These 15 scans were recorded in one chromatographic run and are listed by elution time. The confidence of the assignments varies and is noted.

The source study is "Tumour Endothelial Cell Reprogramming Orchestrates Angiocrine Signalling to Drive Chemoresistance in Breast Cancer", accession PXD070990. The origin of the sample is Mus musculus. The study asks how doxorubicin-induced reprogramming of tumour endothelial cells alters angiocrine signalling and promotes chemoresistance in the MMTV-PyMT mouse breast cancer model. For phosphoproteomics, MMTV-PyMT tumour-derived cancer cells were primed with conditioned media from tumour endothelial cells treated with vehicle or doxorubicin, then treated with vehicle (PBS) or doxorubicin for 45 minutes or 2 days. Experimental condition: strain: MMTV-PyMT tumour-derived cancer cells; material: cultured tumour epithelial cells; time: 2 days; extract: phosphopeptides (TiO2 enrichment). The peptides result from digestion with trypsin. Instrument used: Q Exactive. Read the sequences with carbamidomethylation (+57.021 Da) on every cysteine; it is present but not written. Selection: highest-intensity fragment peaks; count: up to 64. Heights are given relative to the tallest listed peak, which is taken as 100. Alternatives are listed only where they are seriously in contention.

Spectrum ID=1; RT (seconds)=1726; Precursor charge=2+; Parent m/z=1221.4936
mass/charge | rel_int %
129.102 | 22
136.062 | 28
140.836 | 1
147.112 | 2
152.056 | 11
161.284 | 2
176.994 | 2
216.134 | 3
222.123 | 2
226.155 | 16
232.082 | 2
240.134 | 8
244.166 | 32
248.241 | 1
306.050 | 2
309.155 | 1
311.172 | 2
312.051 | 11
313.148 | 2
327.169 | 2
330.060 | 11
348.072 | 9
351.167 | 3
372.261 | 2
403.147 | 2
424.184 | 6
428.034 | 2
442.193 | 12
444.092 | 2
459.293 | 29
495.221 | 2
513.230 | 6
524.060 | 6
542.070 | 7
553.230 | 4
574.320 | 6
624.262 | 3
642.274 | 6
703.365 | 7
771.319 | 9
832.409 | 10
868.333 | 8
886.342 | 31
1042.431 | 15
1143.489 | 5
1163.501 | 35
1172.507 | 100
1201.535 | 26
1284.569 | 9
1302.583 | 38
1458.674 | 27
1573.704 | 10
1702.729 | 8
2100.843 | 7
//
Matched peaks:
- 147.112: y1 +K
- 244.166: y2 +P
- 372.261: y3 +K
- 459.293: y4 +S
- 574.320: y5 +D
- 703.365: y6 +E
- 832.409: y7 +E
- 240.134: b2 +(pyro)-QK
- 327.169: b3 +S
- 442.193: b4 +D
- 513.230: b5 +A
- 642.274: b6 +E
- 771.319: b7 +E
- 886.342: b8 +D
- 1042.431: b10 +GV
- 1143.489: b11 +T
- 129.102: y1-H2O
- 226.155: y2-H2O
- 1201.535: y11-H3PO4
- 1302.583: y12-H3PO4
- 1458.674: y14-H3PO4
- 1573.704: y15-H3PO4
- 1702.729: y16-H3PO4
- 222.123: b2-H2O
- 309.155: b3-H2O
- 424.184: b4-H2O
- 495.221: b5-H2O
- 624.262: b6-H2O
- 868.333: b8-H2O
- 2100.843: b20-H3PO4
- 1172.507: parent-H3PO4²⁺
- 216.134: internal KS
- 403.147: internal SDAE
Possible identities: {"(pyro)-QKSDAEEDGVTGS(ph)QDEEDSKPK": "high, 98%"}
Mass error: -1.2 ppm
Backbone bonds with an ion: 16 of 21
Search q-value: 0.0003
Taxon: Mus musculus
Precursor neutral mass: 2440.973 Da
Residues whose order the peaks leave open: Q1-K2, G9-V10, G12-D15

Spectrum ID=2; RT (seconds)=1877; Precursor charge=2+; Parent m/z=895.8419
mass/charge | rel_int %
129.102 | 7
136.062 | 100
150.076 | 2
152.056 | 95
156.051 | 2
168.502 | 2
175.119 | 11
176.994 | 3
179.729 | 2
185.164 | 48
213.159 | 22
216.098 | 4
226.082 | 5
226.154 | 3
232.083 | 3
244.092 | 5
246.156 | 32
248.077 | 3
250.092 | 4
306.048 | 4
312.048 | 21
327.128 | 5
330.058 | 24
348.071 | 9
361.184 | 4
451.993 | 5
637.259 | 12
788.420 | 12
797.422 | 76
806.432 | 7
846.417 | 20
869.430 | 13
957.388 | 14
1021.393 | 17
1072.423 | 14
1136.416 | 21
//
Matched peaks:
- 175.119: y1 +R
- 246.156: y2 +A
- 361.184: y3 +D
- 637.259: y5 +EM(ox)
- 213.159: b2 +VI
- 1021.393: y9-H3PO4
- 1136.416: b10-H2O
- 185.164: a2
Possible identities: {"VIENTDGS(ph)EEEM(ox)DAR": "fairly high, 90%"}
Mass error: -1.2 ppm
Backbone bonds with an ion: 5 of 14
Taxon: Mus musculus
Precursor neutral mass: 1789.669 Da
Residues whose order the peaks leave open: V1-I2, E3-E10, E11-M12

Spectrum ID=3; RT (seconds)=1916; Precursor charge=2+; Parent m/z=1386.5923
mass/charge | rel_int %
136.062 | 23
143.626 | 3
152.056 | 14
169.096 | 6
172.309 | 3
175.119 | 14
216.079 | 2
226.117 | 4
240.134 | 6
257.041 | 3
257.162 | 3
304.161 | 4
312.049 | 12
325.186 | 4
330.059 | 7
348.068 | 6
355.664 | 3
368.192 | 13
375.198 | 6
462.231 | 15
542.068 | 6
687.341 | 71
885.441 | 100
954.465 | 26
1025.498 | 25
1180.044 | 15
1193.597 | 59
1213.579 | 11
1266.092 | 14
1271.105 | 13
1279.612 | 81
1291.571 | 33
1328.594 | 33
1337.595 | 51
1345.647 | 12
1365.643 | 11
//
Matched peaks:
- 175.119: y1 +R
- 304.161: y2 +E
- 375.198: y3 +A
- 462.231: y4 +S
- 687.341: y6 +PQ
- 885.441: y8 +PT
- 1291.571: y12
- 1213.579: b12
- 954.465: y9-H3PO4
- 1025.498: y10-H3PO4
- 1193.597: y12-H3PO4
- 1337.595: parent-H3PO4²⁺
- 169.096: internal PA
- 226.117: internal PQ
- 240.134: internal PAA
- 368.192: internal PAAQ
Possible identities: {"AKPAAQSEEETATS(ph)PAAS(ph)PTPQSAER": "fairly high, 85%"}
Mass error: +0.4 ppm
Backbone bonds with an ion: 8 of 25
Taxon: Mus musculus
Precursor neutral mass: 2771.170 Da
Residues whose order the peaks leave open: A1-A12, T13-S14, P15-S18, P19-T20, P21-Q22

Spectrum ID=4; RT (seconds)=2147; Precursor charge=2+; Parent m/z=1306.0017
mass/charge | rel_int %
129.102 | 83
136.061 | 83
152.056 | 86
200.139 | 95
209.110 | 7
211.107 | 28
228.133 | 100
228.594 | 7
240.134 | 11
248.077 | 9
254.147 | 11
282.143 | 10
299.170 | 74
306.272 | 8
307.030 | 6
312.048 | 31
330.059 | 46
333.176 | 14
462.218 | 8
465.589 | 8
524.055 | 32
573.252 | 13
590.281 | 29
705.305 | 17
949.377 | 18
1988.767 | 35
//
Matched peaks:
- 333.176: y3 +GEK
- 462.218: y4 +E
- 590.281: y5 +Q
- 705.305: y6 +D
- 949.377: y8 +ED
- 228.133: b2 +NL
- 299.170: b3 +A
- 129.102: y1-H2O
- 573.252: y5-NH3
- 211.107: b2-NH3
- 282.143: b3-NH3
- 200.139: a2
Possible identities: {"NLAKPGVTSTS(ph)DS(ph)EDEDDQEGEK": "very low, 25%", "NLAKPGVTS(ph)TSDS(ph)EDEDDQEGEK": "very low, 15%", "NLAKPGVTS(ph)TS(ph)DSEDEDDQEGEK": "very low, 10%", "NLAKPGVTST(ph)SDS(ph)EDEDDQEGEK": "very low, 10%"}
Positional isomers that this scan does not fully resolve.
Precursor neutral mass: 2609.989 Da

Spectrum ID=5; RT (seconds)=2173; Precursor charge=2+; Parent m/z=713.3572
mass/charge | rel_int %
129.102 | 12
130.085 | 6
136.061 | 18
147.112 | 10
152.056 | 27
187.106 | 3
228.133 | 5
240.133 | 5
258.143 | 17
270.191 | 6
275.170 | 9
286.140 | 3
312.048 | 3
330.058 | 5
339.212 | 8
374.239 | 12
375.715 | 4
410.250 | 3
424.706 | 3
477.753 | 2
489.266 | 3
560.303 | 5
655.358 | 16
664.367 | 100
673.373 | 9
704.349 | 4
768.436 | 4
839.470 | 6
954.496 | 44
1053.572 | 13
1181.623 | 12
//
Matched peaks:
- 147.112: y1 +K
- 275.170: y2 +Q
- 374.239: y3 +V
- 489.266: y4 +D
- 560.303: y5 +A
- 270.191: b2 +RL
- 129.102: y1-H2O
- 130.085: y1-NH3
- 258.143: y2-NH3
- 339.212: b3-H3PO4
- 410.250: b4-H3PO4
- 768.436: b8-H3PO4
- 424.706: b8-H2O²⁺
- 839.470: b9-H3PO4
- 954.496: b10-H3PO4
- 477.753: b10-H3PO4²⁺
- 1053.572: b11-H3PO4
- 1181.623: b12-H3PO4
- 664.367: parent-H3PO4²⁺
- 704.349: parent-H2O²⁺
- 228.133: internal VQ
- 286.140: internal VAD
Possible identities: {"RLS(ph)AGTTVADVQK": "fairly high, 90%", "RLSAGT(ph)TVADVQK": "very low, 5%"}
Positional isomers that this scan does not fully resolve.
Mass error: -1.8 ppm
Backbone bonds with an ion: 6 of 12
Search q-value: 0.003
Taxon: Mus musculus
Precursor neutral mass: 1424.700 Da
Residues whose order the peaks leave open: R1-L2, S3-V8

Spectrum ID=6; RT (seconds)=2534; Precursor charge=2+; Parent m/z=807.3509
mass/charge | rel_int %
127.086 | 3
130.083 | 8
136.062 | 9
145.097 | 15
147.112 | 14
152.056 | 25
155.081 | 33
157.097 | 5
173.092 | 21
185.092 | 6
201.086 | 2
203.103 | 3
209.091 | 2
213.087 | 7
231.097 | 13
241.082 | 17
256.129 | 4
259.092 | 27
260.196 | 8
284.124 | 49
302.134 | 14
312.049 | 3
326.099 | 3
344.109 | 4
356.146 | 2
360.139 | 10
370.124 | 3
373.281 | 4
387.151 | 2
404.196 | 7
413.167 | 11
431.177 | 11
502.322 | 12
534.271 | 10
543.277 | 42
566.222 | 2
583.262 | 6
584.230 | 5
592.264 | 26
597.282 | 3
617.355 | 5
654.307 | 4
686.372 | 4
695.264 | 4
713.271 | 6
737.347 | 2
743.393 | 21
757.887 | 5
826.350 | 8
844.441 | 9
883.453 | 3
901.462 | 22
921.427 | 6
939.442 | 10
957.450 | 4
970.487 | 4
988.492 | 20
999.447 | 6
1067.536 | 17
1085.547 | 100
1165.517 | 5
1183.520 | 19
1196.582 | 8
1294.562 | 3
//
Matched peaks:
- 147.112: y1 +K
- 260.196: y2 +I
- 373.281: y3 +L
- 502.322: y4 +E
- 617.355: y5 +D
- 999.447: y9
- 1183.520: y11 +PS
- 592.264: y11²⁺
- 173.092: b2 +AT
- 302.134: b3 +E
- 431.177: b4 +E
- 686.372: y6-H3PO4
- 743.393: y7-H3PO4
- 844.441: y8-H3PO4
- 901.462: y9-H3PO4
- 988.492: y10-H3PO4
- 1085.547: y11-H3PO4
- 1165.517: y11-H2O
- 543.277: y11-H3PO4²⁺
- 583.262: y11-H2O²⁺
- 1294.562: y12-H2O
- 155.081: b2-H2O
- 284.124: b3-H2O
- 413.167: b4-H2O
- 145.097: a2
- 157.097: internal PS-CO
- 185.092: internal PS
- 203.103: internal TE-CO
- 213.087: internal TE-H2O
- 231.097: internal TE
- 241.082: internal EE-H2O
- 259.092: internal EE
- 356.146: internal EEP
- 360.139: internal TEE
Possible identities: {"ATEEPSGTGS(ph)DELIK": "fairly high, 95%"}
Mass error: +0.2 ppm
Backbone bonds with an ion: 9 of 14
Taxon: Mus musculus
Precursor neutral mass: 1612.687 Da
Residues whose order the peaks leave open: A1-T2, P5-S6, G7-S10

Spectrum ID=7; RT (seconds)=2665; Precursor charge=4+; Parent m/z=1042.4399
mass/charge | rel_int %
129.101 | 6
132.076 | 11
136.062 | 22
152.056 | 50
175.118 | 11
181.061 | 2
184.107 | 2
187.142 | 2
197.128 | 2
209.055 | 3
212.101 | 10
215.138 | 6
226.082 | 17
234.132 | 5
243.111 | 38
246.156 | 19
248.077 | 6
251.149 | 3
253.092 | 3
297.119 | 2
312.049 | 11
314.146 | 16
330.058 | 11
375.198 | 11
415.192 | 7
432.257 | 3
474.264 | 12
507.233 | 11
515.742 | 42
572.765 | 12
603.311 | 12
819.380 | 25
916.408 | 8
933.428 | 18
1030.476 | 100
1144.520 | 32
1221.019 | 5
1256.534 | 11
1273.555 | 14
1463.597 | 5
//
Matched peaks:
- 175.118: y1 +R
- 246.156: y2 +A
- 375.198: y3 +E
- 474.264: y4 +V
- 603.311: y5 +E
- 819.380: y7 +SE
- 933.428: y8 +N
- 1030.476: y9 +P
- 515.742: y9²⁺
- 1144.520: y10 +N
- 572.765: y10²⁺
- 1273.555: y11 +E
- 243.111: b2 +NQ
- 314.146: b3 +A
- 415.192: b4 +T
- 1463.597: b14
- 916.408: y8-NH3
- 507.233: y9-NH3²⁺
- 1256.534: y11-NH3
- 226.082: b2-NH3
- 297.119: b3-NH3
- 184.107: internal NP-CO
- 187.142: internal TI-CO
- 197.128: internal TI-H2O
- 212.101: internal NP
- 215.138: internal TI
Possible identities: {"NQATSASSEKDNDDDQS(ph)DKGTYTIELENPNSEEVEAR": "very low, 30%", "NQATSASSEKDNDDDQSDKGT(ph)YTIELENPNSEEVEAR": "very low, 15%", "NQATSAS(ph)SEKDNDDDQSDKGTYTIELENPNSEEVEAR": "very low, 15%", "NQATSASSEKDNDDDQSDKGTYT(ph)IELENPNSEEVEAR": "very low, 10%"}
Positional isomers that this scan does not fully resolve.
Precursor neutral mass: 4165.730 Da

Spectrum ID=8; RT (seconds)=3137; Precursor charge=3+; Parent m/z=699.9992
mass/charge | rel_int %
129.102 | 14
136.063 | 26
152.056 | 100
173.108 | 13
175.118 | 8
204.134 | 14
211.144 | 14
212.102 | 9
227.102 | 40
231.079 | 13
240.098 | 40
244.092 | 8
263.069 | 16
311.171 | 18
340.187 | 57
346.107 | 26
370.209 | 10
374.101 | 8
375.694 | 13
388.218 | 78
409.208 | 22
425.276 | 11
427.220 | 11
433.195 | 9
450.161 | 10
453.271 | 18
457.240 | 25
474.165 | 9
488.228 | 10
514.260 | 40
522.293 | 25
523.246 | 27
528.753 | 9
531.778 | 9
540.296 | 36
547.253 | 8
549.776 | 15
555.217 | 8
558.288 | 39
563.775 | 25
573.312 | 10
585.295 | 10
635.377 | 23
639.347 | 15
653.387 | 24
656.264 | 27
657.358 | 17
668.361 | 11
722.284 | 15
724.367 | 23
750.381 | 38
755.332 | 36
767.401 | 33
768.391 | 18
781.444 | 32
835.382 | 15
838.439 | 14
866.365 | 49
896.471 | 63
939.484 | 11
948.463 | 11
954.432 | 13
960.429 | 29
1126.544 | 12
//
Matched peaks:
- 204.134: y2 +GK
- 388.218: y4 +PS
- 555.217: y5 +S(ph)
- 656.264: y6 +T
- 755.332: y7 +V
- 954.432: y9 +AQ
- 211.144: b2 +IP
- 340.187: b3 +E
- 453.271: b4 +I
- 653.387: b6 +SI
- 781.444: b7 +Q
- 896.471: b8 +D
- 129.102: y1-H2O
- 370.209: y4-H2O
- 457.240: y5-H3PO4
- 558.288: y6-H3PO4
- 657.358: y7-H3PO4
- 866.365: y8-NH3
- 433.195: y8-H2O²⁺
- 522.293: b5-H2O
- 635.377: b6-H2O
- 1126.544: b10-H2O
- 425.276: a4
- 227.102: internal PE
- 244.092: internal QD
- 263.069: internal DM(ox)
- 427.220: internal PEIS
- 668.361: internal PEISIQ
Possible identities: {"IPEISIQDM(ox)TAQVTS(ph)PSGK": "high, 98%"}
Mass error: +2.7 ppm
Backbone bonds with an ion: 12 of 18
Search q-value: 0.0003
Taxon: Mus musculus
Precursor neutral mass: 2096.976 Da
Residues whose order the peaks leave open: I1-P2, S5-I6, M9-T10, A11-Q12, P16-S17, G18-K19

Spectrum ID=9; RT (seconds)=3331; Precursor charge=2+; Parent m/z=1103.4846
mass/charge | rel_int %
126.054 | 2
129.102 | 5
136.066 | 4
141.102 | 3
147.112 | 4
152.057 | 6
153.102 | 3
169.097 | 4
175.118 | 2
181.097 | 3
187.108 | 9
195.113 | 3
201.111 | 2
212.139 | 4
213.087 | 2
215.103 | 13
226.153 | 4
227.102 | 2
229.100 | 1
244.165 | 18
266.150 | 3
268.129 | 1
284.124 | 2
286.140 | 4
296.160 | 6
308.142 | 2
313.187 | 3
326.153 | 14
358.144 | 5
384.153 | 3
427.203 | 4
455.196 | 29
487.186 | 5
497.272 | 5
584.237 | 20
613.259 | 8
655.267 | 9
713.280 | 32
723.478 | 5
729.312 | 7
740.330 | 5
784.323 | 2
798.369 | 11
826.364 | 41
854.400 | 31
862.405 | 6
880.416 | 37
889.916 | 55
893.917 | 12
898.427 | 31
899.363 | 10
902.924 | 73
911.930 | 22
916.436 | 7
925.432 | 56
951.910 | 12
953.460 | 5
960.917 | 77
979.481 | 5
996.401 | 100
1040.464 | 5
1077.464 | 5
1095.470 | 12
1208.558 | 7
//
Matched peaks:
- 147.112: y1 +K
- 244.165: y2 +P
- 613.259: y5 +TTS(ph)
- 996.401: y9
- 1095.470: y10 +V
- 1208.558: y11 +I
- 960.917: y17²⁺
- 215.103: b2 +DV
- 286.140: b3 +A
- 740.330: b7
- 129.102: y1-H2O
- 226.153: y2-H2O
- 313.187: y3-H3PO4
- 898.427: y9-H3PO4
- 1077.464: y10-H2O
- 911.930: y17-H3PO4²⁺
- 951.910: y17-H2O²⁺
- 268.129: b3-H2O
- 187.108: a2
- 266.150: internal APP
- 326.153: internal PPM
- 358.144: internal PME
- 384.153: internal PGND
- 455.196: internal PPME
- 487.186: internal PMEE
- 584.237: internal PPMEE
- 713.280: internal PPMEEE
- 729.312: internal PMEEEI
Possible identities: {"DVAPPMEEEIVPGNDTTS(ph)PK": "fairly high, 90%", "DVAPPMEEEIVPGNDTT(ph)SPK": "very low, 5%"}
Positional isomers that this scan does not fully resolve.
Mass error: -0.1 ppm
Backbone bonds with an ion: 9 of 19
Taxon: Mus musculus
Precursor neutral mass: 2204.955 Da
Residues whose order the peaks leave open: D1-V2, P4-E7, P12-D15, T16-S18

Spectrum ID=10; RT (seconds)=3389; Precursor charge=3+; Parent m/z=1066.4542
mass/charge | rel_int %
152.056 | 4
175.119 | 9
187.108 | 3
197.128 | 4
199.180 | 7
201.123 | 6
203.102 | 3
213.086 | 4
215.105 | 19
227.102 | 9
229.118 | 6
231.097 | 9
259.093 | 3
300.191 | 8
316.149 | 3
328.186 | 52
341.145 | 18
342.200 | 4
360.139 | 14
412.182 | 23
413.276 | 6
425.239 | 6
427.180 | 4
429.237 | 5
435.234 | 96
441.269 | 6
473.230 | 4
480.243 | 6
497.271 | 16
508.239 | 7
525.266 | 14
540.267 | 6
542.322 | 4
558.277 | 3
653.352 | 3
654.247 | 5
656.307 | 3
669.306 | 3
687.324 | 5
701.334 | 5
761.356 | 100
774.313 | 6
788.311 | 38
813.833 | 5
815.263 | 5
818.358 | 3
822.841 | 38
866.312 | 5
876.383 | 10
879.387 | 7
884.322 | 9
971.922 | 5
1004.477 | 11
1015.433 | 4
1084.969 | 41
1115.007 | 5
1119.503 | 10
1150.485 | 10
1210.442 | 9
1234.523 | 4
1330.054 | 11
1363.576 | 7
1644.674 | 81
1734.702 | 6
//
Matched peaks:
- 175.119: y1 +R
- 435.234: y3 +PY
- 761.356: y6 +PND
- 876.383: y7 +D
- 1004.477: y8 +K
- 1119.503: y9 +D
- 1234.523: y10 +D
- 1363.576: y11 +E
- 215.105: b2 +VD
- 328.186: b3 +I
- 441.269: b4 +I
- 542.322: b5 +T
- 774.313: y13-H3PO4²⁺
- 1644.674: y14-H3PO4
- 822.841: y14-H3PO4²⁺
- 879.387: y15-H3PO4²⁺
- 971.922: y17-H3PO4²⁺
- 1084.969: y19-H3PO4²⁺
- 1150.485: y20-H3PO4²⁺
- 1330.054: y23-H3PO4²⁺
- 653.352: b6-H2O
- 187.108: a2
- 300.191: a3
- 413.276: a4
- 201.123: internal DI-CO
- 203.102: internal TE-CO
- 213.086: internal DP
- 227.102: internal PE
- 229.118: internal DI
- 231.097: internal TE
- 259.093: internal EE
- 341.145: internal PEN
- 342.200: internal DII
- 360.139: internal TEE
- 412.182: internal PENA
- 525.266: internal PENAL
Possible identities: {"VDIITEEMPENALPS(ph)DEDDKDPNDPYR": "high, 99%"}
Mass error: -0.7 ppm
Backbone bonds with an ion: 12 of 26
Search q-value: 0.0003
Taxon: Mus musculus
Precursor neutral mass: 3196.341 Da
Residues whose order the peaks leave open: V1-D2, E6-D16, P22-D24, P25-Y26

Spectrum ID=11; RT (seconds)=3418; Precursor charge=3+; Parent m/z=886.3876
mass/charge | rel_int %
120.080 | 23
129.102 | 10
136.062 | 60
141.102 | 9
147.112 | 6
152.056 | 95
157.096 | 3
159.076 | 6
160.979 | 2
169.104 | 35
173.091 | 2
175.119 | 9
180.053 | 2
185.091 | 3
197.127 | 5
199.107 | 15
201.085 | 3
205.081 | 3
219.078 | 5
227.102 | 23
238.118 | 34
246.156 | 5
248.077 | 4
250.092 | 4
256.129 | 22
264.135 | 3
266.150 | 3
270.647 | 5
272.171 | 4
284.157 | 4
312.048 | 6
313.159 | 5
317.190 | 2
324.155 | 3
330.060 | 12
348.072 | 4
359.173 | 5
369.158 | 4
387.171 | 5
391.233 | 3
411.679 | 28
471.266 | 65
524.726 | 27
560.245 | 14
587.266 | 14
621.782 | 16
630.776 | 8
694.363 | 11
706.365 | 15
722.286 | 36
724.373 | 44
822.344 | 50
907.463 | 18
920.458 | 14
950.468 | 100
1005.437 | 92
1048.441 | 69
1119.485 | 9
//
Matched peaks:
- 175.119: y1 +R
- 246.156: y2 +A
- 317.190: y3 +A
- 471.266: y5 +PG
- 822.344: y8 +PSS(ph)
- 411.679: y8²⁺
- 1048.441: y10 +PE
- 524.726: y10²⁺
- 1119.485: y11 +A
- 560.245: y11²⁺
- 722.286: b6
- 1005.437: b9 +SPV
- 587.266: b11²⁺ +PA
- 630.776: b12²⁺ +S
- 270.647: y6-H3PO4²⁺
- 724.373: y8-H3PO4
- 950.468: y10-H3PO4
- 313.159: b3-H3PO4
- 907.463: b9-H3PO4
- 621.782: b12-H2O²⁺
- 157.096: internal SP-CO
- 159.076: internal AS
- 185.091: internal SP
- 197.127: internal PV
- 199.107: internal PE-CO
- 219.078: internal SM
- 227.102: internal PE
- 238.118: internal PAS-H2O
- 256.129: internal PAS
- 266.150: internal SPV-H2O
- 284.157: internal SPV
- 324.155: internal PEP
- 387.171: internal PASM
- 120.080: immonium F
Possible identities: {"SRS(ph)PVDSPVPASMFAPEPSS(ph)PGAAR": "medium, 70%", "S(ph)RSPVDSPVPASMFAPEPSS(ph)PGAAR": "very low, 15%", "SRS(ph)PVDSPVPASMFAPEPS(ph)SPGAAR": "very low, 5%"}
Positional isomers that this scan does not fully resolve.
Taxon: Mus musculus
Precursor neutral mass: 2656.141 Da

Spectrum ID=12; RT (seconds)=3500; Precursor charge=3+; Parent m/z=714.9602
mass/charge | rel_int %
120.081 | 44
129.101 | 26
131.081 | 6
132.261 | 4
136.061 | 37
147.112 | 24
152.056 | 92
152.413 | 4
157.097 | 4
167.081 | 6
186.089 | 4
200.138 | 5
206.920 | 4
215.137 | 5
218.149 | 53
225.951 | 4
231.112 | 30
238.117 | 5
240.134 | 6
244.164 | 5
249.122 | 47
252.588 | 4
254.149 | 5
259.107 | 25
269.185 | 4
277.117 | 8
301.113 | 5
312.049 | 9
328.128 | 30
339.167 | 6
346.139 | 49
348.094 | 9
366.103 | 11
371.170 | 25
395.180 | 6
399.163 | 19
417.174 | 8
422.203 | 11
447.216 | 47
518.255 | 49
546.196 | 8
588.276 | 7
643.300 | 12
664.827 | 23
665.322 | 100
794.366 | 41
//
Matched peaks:
- 147.112: y1 +K
- 218.149: y2 +A
- 447.216: y5 +GGD
- 518.255: y6 +A
- 665.322: y7 +F
- 794.366: y8 +E
- 277.117: b2 +EF
- 129.101: y1-H2O
- 200.138: y2-H2O
- 259.107: b2-H2O
- 346.139: b3-H2O
- 417.174: b4-H2O
- 249.122: a2
- 186.089: internal AGG
- 215.137: internal TL
- 301.113: internal AGGD
- 120.081: immonium F
Possible identities: {"EFSAPS(ph)T(ph)PTGTLEFAGGDAK": "very low, 20%", "EFSAPST(ph)PTGT(ph)LEFAGGDAK": "very low, 10%", "EFS(ph)APST(ph)PTGTLEFAGGDAK": "very low, 10%", "EFSAPST(ph)PT(ph)GTLEFAGGDAK": "very low, 10%"}
Positional isomers that this scan does not fully resolve.
Precursor neutral mass: 2141.859 Da

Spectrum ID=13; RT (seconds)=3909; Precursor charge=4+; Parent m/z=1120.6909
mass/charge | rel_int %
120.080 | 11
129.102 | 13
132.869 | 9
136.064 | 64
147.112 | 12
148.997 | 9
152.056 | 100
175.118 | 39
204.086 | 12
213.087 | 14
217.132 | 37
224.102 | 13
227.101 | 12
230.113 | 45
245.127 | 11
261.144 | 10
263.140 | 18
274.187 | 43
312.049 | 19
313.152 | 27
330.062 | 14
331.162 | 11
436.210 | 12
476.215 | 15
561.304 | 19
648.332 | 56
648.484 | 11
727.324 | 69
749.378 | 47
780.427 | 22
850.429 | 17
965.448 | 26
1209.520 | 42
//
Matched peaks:
- 175.118: y1 +R
- 274.187: y2 +V
- 561.304: y5 +GTE
- 648.332: y6 +S
- 749.378: y7 +T
- 850.429: y8 +T
- 965.448: y9 +D
- 1209.520: y11 +DE
- 727.324: y13²⁺ +PF
- 230.113: b2 +TQ
- 331.162: b3 +T
- 213.087: b2-NH3
- 313.152: b3-H2O
- 476.215: b4-H2O
- 217.132: internal PF-CO
- 245.127: internal PF
- 120.080: immonium F
Possible identities: {"TQTYPTDWS(ph)DDESNNPFSSTDANGDSNPFDEDTTSGTEVR": "very low, 20%", "TQTYPTDWSDDES(ph)NNPFSSTDANGDSNPFDEDTTSGTEVR": "very low, 15%", "TQTYPTDWSDDESNNPFS(ph)STDANGDSNPFDEDTTSGTEVR": "very low, 15%", "TQTYPTDWSDDESNNPFSS(ph)TDANGDSNPFDEDTTSGTEVR": "very low, 15%"}
Positional isomers that this scan does not fully resolve.
Precursor neutral mass: 4478.734 Da

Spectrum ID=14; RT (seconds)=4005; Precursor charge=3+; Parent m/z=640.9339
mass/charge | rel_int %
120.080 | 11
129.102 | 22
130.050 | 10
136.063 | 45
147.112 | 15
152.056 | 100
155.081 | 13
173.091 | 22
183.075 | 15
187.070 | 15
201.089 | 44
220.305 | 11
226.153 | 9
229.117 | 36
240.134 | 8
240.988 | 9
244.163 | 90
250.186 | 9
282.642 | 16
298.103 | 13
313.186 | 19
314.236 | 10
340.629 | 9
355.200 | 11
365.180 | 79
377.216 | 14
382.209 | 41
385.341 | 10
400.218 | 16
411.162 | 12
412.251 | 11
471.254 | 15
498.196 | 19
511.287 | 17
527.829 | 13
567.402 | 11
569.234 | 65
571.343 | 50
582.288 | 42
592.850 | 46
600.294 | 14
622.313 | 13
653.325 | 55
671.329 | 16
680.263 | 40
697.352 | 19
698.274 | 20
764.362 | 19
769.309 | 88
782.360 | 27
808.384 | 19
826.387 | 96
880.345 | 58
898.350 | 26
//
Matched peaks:
- 147.112: y1 +K
- 244.163: y2 +P
- 411.162: y3 +S(ph)
- 498.196: y4 +S
- 569.234: y5 +A
- 698.274: y6 +E
- 769.309: y7 +A
- 898.350: y8 +E
- 129.102: y1-H2O
- 226.153: y2-H2O
- 313.186: y3-H3PO4
- 400.218: y4-H3PO4
- 471.254: y5-H3PO4
- 600.294: y6-H3PO4
- 680.263: y6-H2O
- 340.629: y6-H2O²⁺
- 671.329: y7-H3PO4
- 880.345: y8-H2O
- 511.287: b6-H3PO4
- 697.352: b8-H3PO4
- 826.387: b9-H3PO4
- 187.070: internal EG
- 229.117: internal EV
Possible identities: {"ASLGS(ph)LEGEVEAEASS(ph)PK": "medium, 65%", "AS(ph)LGSLEGEVEAEASS(ph)PK": "very low, 35%"}
Positional isomers that this scan does not fully resolve.
Taxon: Mus musculus
Precursor neutral mass: 1919.780 Da

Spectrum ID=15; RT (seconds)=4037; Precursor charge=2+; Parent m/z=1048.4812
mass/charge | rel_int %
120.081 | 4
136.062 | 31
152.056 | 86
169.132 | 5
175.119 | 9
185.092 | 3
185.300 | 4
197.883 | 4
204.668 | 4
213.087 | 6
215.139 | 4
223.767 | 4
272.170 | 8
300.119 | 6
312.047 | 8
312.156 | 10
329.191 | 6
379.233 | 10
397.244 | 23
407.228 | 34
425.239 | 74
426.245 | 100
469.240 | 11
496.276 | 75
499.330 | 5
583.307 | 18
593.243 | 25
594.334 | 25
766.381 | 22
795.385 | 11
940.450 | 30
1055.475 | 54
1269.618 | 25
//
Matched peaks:
- 175.119: y1 +R
- 272.170: y2 +P
- 329.191: y3 +G
- 426.245: y4 +P
- 593.243: y5 +S(ph)
- 594.334: y6-H3PO4
- 766.381: y8-H3PO4
- 940.450: y10-H3PO4
- 1055.475: y11-H3PO4
- 1269.618: y13-H3PO4
- 312.156: b3-NH3
- 425.239: b4-NH3
- 496.276: b5-NH3
- 583.307: b6-NH3
- 215.139: internal TL
Possible identities: {"QISLASETLDSSGDVS(ph)PGPR": "high, 99%"}
Mass error: +0.4 ppm
Backbone bonds with an ion: 5 of 19
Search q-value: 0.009
Taxon: Mus musculus
Precursor neutral mass: 2094.948 Da
Residues whose order the peaks leave open: Q1-V15